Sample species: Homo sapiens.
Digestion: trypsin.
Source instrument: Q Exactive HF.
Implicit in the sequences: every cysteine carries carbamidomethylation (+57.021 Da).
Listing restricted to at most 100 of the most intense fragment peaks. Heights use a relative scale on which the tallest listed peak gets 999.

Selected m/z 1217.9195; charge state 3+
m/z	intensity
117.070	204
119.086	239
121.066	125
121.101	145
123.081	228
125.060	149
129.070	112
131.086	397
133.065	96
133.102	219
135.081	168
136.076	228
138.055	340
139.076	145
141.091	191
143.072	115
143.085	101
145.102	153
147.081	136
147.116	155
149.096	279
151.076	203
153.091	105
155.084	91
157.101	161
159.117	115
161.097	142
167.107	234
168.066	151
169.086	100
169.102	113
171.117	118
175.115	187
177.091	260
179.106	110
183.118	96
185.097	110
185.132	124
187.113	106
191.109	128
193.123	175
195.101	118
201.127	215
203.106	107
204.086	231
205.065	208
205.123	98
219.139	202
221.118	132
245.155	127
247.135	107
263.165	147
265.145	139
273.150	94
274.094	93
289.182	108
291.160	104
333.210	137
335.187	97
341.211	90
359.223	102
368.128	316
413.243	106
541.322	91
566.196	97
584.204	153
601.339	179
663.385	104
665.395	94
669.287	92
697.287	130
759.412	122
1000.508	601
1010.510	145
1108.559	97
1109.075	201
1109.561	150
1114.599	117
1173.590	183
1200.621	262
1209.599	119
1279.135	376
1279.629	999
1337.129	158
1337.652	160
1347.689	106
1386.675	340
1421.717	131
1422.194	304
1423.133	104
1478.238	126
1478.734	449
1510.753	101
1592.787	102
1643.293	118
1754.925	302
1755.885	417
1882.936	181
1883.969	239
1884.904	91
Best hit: M(ox)GYTDILAVDPDEPVHGAPFYFSLPNTSPEISR
Chance of being right: 90%
PTMs: oxidation on M1; Calculated mass: 3650.7239 Da; Precursor mass error: +3.5 ppm; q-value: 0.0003; Protein match: Desmocollin-3 (DSC3, Q14574); Species: Homo sapiens; Order taken from the database: M1-G2, T4-D5, L7-D10, P11-E13, P14-V15, G17-F20, S23-L24, P25-S28, P29-R33
Fragment assignments:
* 1279.629 = y23++ isotope
* 1000.508 = y9
* 1279.135 = y23++
* 368.128 = b3
* 1200.621 = y11
* 136.076 = imm Y
* 205.065 = b2
* 1882.936 = y17
* 601.339 = y5
* 584.204 = b5
* 1010.510 = y18++
* 697.287 = b6
* 1478.238 = y27++
* 1347.689 = y12
* 1510.753 = y13
* 566.196 = b5-H2O
* 1108.559 = y20++